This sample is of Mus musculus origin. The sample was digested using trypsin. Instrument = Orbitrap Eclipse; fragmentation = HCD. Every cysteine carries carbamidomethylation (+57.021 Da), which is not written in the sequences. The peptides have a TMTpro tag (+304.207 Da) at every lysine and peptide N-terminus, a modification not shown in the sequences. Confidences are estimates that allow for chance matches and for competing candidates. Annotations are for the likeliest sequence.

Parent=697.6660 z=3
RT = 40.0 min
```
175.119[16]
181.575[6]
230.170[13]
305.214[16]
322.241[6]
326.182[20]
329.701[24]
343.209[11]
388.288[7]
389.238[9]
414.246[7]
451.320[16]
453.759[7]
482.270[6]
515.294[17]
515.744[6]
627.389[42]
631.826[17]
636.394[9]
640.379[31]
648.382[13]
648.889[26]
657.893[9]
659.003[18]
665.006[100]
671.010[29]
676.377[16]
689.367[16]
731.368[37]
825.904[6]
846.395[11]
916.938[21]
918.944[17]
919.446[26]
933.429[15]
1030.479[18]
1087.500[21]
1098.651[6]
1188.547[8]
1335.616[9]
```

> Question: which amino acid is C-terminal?
Arginine (R)

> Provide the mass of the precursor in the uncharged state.
2089.976 Da. Working: subtract the proton mass 1.00728 from the m/z, then multiply by 3.

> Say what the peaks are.
y1 at 175.119; intact tag at 305.214; y3-NH3 at 326.182; b4-H3PO4++ at 329.701; y3 at 343.209; y4 at 414.246; b6-H3PO4++ at 453.759; b7-H3PO4++ at 482.270; y5 at 515.294; y10++ at 515.744; b10-H3PO4++ at 631.826; precursor-H3PO4+++ at 665.006; y7 at 731.368; b14-H3PO4++ at 825.904; y8 at 846.395; y9 at 933.429; y10 at 1030.479; y11 at 1087.500; y12 at 1188.547; y13 at 1335.616

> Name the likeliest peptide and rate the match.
{"RAGS[Phospho]FTGPSDSETAPAR": "99%"}

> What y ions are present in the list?
y1, y3, y4, y5, y7, y8, y9, y10, y11, y12 and y13.